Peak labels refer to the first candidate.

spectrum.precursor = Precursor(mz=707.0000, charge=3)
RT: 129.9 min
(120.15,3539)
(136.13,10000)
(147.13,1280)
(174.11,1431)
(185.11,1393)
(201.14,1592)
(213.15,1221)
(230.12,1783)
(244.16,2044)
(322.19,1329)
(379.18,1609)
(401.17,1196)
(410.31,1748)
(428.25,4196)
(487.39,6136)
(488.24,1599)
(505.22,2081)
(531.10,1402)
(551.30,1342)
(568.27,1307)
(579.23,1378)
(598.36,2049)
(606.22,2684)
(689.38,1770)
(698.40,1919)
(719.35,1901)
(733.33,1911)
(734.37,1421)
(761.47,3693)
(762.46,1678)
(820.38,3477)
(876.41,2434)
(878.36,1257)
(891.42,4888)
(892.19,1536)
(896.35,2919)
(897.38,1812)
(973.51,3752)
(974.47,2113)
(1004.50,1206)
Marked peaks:
136.13 immonium Y
487.39 y9^2
428.25 y4
973.51 y9
761.47 y7 or b13^2
120.15 immonium F
896.35 b8
876.41 y8
974.47 y9 iso1
598.36 y6
244.16 y2
733.33 b7
897.38 b8 iso1
410.31 y4-H2O
379.18 b3
201.14 b2-H2O
531.10 y10^2
579.23 b5
551.30 a5
147.13 y1
878.36 b8-H2O
Leading candidate: FAC[Carbamidomethyl]LSPGYYSPDYGIPSPK
Assignment confidence: possible, 50%
Alternatives: FAC[Carbamidomethyl]LSPGYYSPDYGLPSPK (possible, 50%)
These differ only by I and L, which have the same mass.
Precursor neutral mass: 2117.978 Da

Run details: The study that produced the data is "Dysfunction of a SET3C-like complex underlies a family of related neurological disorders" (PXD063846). The sample analysed here came from Mus musculus. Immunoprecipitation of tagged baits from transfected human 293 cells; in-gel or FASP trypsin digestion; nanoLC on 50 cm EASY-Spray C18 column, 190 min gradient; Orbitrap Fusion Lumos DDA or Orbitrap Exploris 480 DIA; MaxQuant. The protease here was trypsin. Fragmentation = HCD. Fragment masses are of low resolution, good to about 0.5 m/z.